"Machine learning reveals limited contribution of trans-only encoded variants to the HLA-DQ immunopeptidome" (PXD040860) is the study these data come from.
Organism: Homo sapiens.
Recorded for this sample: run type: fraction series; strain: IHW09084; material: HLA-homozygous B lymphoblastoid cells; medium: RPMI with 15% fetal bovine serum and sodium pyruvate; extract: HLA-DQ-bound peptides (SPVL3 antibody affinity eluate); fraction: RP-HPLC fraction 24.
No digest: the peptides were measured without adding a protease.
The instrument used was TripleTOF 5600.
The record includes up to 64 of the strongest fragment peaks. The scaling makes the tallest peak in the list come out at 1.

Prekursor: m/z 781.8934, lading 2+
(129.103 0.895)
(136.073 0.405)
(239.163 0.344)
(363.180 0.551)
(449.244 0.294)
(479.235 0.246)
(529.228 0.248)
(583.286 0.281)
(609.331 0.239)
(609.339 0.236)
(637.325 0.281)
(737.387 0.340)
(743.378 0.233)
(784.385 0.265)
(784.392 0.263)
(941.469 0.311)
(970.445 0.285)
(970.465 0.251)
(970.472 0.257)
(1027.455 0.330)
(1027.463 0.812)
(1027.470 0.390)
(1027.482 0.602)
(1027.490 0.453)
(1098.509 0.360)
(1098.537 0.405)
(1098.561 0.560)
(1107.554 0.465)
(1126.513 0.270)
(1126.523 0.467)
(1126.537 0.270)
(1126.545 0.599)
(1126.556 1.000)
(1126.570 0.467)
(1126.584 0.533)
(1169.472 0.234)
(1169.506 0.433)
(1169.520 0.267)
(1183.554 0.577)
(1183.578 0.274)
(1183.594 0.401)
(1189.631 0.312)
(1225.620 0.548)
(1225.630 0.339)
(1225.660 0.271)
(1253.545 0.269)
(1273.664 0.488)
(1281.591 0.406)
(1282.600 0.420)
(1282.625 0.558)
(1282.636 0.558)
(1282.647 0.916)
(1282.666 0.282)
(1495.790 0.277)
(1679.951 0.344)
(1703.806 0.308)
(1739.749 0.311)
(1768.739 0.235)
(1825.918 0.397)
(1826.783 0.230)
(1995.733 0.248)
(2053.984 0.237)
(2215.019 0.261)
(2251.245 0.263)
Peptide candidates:
1) LDTLGHFADGVVGVY: 0.99
Calculated mass: 1561.7777 Da
Intensity explained: 20%
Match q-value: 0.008
Protein match: Polypeptide N-acetylgalactosaminyltransferase 2 (GALNT2, Q10471)
Residues whose order the peaks leave open: L1-H6, A8-D9, V14-Y15
Assigned peaks:
| m/z | ion |
|---|---|
| 637.325 | b6 |
| 784.392 | b7 |
| 970.465 | b9 |
| 1027.482 | b10 |
| 1126.556 | b11 |
| 1225.620 | b12 |
| 1282.647 | b13 |
| 609.331 | a6 |
| 1098.561 | a11 |
| 136.073 | immonium Y |